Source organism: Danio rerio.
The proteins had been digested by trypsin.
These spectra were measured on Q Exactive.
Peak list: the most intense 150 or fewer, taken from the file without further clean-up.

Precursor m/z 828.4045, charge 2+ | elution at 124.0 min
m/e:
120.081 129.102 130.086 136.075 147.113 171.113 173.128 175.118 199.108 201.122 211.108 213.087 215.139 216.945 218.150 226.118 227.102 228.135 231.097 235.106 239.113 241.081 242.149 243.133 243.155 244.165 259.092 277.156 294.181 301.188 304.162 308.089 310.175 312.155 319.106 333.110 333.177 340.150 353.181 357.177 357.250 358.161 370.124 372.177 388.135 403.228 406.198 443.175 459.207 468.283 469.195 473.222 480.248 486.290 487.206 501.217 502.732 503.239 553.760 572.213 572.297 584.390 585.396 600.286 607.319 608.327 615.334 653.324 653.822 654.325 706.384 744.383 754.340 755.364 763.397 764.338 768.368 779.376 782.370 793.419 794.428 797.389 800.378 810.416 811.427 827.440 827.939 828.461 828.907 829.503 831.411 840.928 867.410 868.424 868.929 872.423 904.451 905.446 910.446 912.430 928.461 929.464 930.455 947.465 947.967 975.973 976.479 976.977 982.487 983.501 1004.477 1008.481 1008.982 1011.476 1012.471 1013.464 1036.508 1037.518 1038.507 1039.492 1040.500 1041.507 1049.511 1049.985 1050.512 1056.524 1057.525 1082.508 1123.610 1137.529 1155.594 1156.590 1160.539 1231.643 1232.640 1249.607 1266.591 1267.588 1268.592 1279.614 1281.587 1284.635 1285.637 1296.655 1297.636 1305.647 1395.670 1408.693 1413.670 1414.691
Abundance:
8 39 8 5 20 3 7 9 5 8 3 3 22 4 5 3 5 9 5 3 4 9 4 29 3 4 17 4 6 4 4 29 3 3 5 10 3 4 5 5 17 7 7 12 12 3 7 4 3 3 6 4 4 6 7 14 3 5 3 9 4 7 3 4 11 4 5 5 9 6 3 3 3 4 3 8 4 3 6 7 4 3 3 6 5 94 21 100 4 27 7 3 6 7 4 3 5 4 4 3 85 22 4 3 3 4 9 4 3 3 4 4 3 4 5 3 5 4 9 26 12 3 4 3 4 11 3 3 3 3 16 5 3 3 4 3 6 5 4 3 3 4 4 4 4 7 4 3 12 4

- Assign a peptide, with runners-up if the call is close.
    IEEEVQPSEEEPIK (secure)

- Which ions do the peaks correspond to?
  y8+ 928.461; y1-H2O+ 129.102; b2+ 243.133; y9-NH3+ 1039.492; a2+ 215.139; y8+ isotope 929.464; y1+ 147.113; y3+ 357.250; y10+ 1155.594; b4+ 501.217; b3+ 372.177; y12+ 1413.670; y9-NH3+ isotope 1040.500; int. EEE 388.135; y9+ 1056.524; y9-H2O+ 1038.507; y1-NH3+ 130.086; int. EEE-H2O 370.124; y7+ 831.411; int. EEV 358.161; int. EEEV 487.206; y4+ 486.290; y10+ isotope 1156.590; y5+ 615.334; int. PSEE 443.175; y11+ 1284.635; y8-H2O+ 910.446; y11+ isotope 1285.637; b5+ 600.286; a4+ 473.222; int. EEV-H2O 340.150; y12-H2O+ 1395.670; y4-H2O+ 468.283; y9-NH3+ 2nd isotope 1041.507; y9+ isotope 1057.525; b8+ 912.430; y6+ 744.383
Further peaks fit a co-eluting peptide: IENNM(ox)DQSVGFVER/2 at m/z 827.38, with y1+ 175.118; y2+ 304.162; b3+ 357.177; y3+ 403.228; y5+ 607.319; y6+ 706.384; y7+ 793.419; y9+ 1036.508